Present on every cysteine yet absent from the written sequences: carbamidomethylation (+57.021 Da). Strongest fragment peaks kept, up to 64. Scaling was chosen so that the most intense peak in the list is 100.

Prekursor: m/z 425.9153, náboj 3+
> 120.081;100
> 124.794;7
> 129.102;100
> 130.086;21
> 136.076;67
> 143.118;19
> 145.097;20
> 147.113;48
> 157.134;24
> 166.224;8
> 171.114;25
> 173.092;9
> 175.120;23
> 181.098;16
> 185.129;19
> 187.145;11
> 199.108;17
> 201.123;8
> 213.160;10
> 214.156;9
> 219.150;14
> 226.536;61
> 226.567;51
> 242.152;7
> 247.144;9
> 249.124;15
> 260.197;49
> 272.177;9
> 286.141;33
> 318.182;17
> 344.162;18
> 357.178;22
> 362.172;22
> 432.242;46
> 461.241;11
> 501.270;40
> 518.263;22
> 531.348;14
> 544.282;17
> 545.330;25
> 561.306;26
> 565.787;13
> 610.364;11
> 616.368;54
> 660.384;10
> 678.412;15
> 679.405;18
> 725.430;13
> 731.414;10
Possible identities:
  AKPTYVAIGDIK, firm, 99%
Modified residues: none
Theoretical neutral mass: 1274.7234 Da
Intensity explained: 47%
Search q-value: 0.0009
Precursor neutral mass: 1274.724 Da
Assignments: 129.102 (y1-H2O) | 130.086 (y1-NH3) | 136.076 (immonium Y) | 147.113 (y1) | 242.152 (int AIG) | 260.197 (y2) | 286.141 (int IGD) | 344.162 (int PTY-H2O) | 357.178 (int AIGD) | 362.172 (int PTY) | 432.242 (y4) | 461.241 (int PTYV) | 544.282 (b5-NH3) | 545.330 (y5) | 561.306 (b5) | 616.368 (y6) | 660.384 (b6) | 731.414 (b7)

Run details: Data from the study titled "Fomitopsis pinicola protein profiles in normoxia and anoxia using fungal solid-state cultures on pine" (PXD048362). The sample material stems from Fomitopsis pinicola. Shotgun proteomics compared the brown-rot fungus Fomitopsis pinicola grown in solid-state culture on pine wood under normoxia (air) and anoxia (nitrogen). The aim was to characterise the molecular changes, including wood-degrading enzymes, induced by each atmosphere. The peptides come from proteins digested with trypsin. The spectra were recorded on Orbitrap Exploris 480.